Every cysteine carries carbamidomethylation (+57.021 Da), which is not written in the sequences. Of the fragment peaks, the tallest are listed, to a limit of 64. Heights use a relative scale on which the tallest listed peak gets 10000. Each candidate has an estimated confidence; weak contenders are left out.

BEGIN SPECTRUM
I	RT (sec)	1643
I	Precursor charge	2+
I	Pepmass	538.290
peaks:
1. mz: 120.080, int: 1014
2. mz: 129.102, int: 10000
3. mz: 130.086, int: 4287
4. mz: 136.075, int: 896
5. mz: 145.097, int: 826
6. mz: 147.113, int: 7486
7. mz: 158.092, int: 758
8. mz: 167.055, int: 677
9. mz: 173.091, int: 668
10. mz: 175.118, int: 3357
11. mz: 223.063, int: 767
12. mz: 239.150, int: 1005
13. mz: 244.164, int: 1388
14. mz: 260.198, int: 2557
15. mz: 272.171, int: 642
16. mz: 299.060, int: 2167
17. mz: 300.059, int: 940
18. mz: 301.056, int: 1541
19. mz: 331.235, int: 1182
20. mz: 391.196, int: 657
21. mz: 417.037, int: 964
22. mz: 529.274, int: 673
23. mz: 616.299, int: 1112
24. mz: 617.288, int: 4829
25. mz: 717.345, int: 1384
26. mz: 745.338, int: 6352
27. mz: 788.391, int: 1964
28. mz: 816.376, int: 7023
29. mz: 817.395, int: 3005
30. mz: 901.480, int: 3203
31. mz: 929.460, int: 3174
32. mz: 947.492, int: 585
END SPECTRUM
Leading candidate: VRGESSEALK
Probability: 99%
Molecular formula: C44H78N14O17
Explained intensity: 63%
Bond coverage: 5 of 9
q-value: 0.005
Measured neutral mass: 1074.565 Da
What each peak is:
y1 +K 147.113
y2 +L 260.198
y3 +A 331.235
b5 529.274
b6 +S 616.299
b7 +E 745.338
b8 +A 816.376
b9 +L 929.460
y1-18 129.102
y1-17 130.086
b2-17 239.150
a7 717.345
a8 788.391

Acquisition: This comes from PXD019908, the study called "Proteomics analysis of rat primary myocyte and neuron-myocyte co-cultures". The biological material was derived from Rattus norvegicus. The study asks how sympathetic neurons affect cardiomyocyte network dynamics and conduction, using neonatal rat cardiomyocyte monocultures and sympathetic stellate neuron–cardiomyocyte co-cultures. Label-free proteomics compared co-cultures with myocyte monocultures. Only the co-culture runs are in this set. Enzyme used for proteolysis: trypsin. What were the spectra measured on? Q Exactive.